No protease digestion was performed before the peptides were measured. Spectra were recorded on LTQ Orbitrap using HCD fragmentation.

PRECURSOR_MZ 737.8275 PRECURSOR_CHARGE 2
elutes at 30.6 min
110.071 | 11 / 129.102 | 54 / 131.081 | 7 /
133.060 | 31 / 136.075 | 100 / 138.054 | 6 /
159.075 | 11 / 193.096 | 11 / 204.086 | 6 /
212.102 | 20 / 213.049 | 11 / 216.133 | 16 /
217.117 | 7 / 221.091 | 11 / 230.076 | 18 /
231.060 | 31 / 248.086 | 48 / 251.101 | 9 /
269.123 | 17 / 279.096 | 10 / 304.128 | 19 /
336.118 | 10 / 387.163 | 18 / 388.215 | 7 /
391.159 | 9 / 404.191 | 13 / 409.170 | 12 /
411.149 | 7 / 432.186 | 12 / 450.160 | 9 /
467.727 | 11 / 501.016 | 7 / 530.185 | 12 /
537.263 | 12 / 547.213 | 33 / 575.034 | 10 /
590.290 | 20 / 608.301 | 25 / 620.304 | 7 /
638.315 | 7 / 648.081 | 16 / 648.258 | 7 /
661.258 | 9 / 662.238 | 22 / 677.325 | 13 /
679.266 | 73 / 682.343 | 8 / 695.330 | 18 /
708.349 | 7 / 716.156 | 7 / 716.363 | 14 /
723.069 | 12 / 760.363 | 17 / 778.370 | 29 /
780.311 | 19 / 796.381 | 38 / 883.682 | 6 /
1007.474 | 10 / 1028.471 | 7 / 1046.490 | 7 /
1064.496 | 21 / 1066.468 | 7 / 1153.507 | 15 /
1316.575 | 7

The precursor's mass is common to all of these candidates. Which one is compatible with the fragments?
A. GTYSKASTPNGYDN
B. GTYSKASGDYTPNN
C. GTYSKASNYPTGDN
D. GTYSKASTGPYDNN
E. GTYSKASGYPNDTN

Option A, GTYSKASTPNGYDN.

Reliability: 99%
What each peak is:
ion	m/z
a(2)	131.081
y(1)	133.060
imm(Y)	136.075
b(2)	159.075
GY-28 internal	193.096
PN internal	212.102
SK internal	216.133
GY internal	221.091
y(2)-18	230.076
y(2)-17	231.060
y(2)	248.086
YS internal	251.101
PNG internal	269.123
YD internal	279.096
b(3)-18	304.128
GYD internal	336.118
KAST internal	388.215
b(4)-18	391.159
b(4)	409.170
y(3)	411.149
PNGY internal	432.186
y(4)-18	450.160
b(5)	537.263
PNGYD internal	547.213
b(6)-18	590.290
b(6)	608.301
y(6)-18	661.258
y(6)-17	662.238
b(7)-18	677.325
y(6)	679.266
b(7)	695.330
b(8)-18	778.370
y(7)	780.311
b(8)	796.381
b(10)	1007.474
b(11)-18	1046.490
b(11)	1064.496
y(10)	1066.468
y(11)	1153.507
y(12)	1316.575